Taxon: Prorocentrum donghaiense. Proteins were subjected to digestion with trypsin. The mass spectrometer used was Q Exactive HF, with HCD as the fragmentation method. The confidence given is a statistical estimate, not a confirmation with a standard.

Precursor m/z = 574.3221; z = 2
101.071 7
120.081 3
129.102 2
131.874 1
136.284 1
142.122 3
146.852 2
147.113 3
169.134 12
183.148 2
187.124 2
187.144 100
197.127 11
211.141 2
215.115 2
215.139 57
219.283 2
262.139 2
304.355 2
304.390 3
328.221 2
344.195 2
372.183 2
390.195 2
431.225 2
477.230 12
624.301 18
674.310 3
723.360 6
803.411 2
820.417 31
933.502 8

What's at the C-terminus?
Lysine [K].

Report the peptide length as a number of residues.
It has 10 residues.

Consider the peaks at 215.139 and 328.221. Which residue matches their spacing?
Difference 113.082, in line with leucine or isoleucine (L/I) (residue mass 113.084).

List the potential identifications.
TILPVFSQDK, 0.99

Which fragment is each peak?
  101.071 imm. Q
  120.081 imm. F
  129.102 y1-H2O
  147.113 y1
  183.148 LP-CO internal
  187.144 a2
  197.127 b2-H2O
  211.141 LP internal
  215.139 b2
  262.139 y2
  328.221 b3
  344.195 PVF internal
  372.183 y3-H2O
  390.195 y3
  431.225 PVFS internal
  477.230 y4
  624.301 y5
  674.310 PVFSQD internal
  723.360 y6
  820.417 y7
  933.502 y8

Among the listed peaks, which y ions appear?
y1, y2, y3, y4, y5, y6, y7 and y8.

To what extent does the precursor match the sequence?
Taking 574.3215 as the calculated m/z, the error equals +1.0 ppm.

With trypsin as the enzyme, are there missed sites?
Zero.

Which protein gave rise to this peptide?
Photosystem I reaction center subunit III (PCOR1329_LOCUS11048, A0ABN9QH21, Prorocentrum cordatum), residues 560 to 569; number of other genes with the same peptide: 2.